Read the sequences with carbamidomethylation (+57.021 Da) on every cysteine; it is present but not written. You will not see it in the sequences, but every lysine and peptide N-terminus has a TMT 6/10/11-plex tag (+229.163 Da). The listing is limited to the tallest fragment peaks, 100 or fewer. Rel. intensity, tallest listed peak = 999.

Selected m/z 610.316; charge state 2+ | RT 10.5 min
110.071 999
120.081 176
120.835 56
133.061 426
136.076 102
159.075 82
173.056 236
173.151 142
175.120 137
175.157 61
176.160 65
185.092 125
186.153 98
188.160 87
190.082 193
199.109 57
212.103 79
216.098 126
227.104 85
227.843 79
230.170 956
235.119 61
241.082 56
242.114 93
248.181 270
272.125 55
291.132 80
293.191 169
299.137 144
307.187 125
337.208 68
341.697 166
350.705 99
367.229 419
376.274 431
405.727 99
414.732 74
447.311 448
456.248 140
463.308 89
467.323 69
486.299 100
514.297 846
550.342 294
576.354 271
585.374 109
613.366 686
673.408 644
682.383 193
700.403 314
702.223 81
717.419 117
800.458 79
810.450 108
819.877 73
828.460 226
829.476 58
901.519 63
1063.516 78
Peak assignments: 110.071 [immonium H]; 120.081 [immonium F]; 133.061 [y1]; 159.075 [int. TG]; 173.056 [y2-NH3]; 190.082 [y2]; 216.098 [int. SQ]; 230.170 [whole tag]; 291.132 [y3]; 341.697 [b4-H2O²⁺]; 350.705 [b4²⁺]; 367.229 [b1]; 405.727 [b5-H2O²⁺]; 414.732 [b5²⁺]; 456.248 [b6-H2O²⁺]; 486.299 [a2]; 514.297 [b2]; 585.374 [a3]; 613.366 [b3]; 682.383 [b4-H2O]; 700.403 [b4]; 800.458 [a5]; 810.450 [b5-H2O]; 828.460 [b5]
Leading candidate: HFVSQTTGN [high, 99%]
Mods: only the fixed ones; Formula: C50[13C]4H83N14[15N]O17; Intensity explained: 58%; Cleavages seen: 8 of 8; Protein's organism: Homo sapiens; Observed mass: 1218.617 Da; Specificity: one end was not made by the enzyme; Residues whose order the peaks leave open: none

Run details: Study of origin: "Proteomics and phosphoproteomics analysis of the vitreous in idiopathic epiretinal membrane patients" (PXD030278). The sample derives from Homo sapiens. The sample: material: vitreous humor. Digestion enzyme: trypsin. Note that the data were acquired on Orbitrap Exploris 480 with HCD fragmentation.